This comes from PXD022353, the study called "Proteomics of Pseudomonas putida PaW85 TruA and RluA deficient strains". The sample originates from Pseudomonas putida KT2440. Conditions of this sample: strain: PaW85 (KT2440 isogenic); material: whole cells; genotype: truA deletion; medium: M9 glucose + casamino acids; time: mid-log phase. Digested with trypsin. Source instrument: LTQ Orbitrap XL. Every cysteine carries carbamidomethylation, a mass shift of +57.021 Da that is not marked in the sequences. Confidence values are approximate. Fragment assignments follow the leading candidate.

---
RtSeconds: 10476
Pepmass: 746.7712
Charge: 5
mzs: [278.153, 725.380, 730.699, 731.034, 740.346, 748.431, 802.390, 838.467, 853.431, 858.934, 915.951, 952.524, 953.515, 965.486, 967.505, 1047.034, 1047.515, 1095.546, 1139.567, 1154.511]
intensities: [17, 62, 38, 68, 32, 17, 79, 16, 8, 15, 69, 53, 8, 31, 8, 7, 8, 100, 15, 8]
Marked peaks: 278.153 [y2], 802.390 [y14++], 858.934 [y15++], 915.951 [y16++], 965.486 [y17++], 1095.546 [y19++], 730.699 [y19+++], 731.034 [y19+++ iso1]
Best match: LNPEKDALAIEGSDSPYVNILVARPDNKDSDDMK
Confidence in the match: possible, 60%
Neutral mass: 3728.820 Da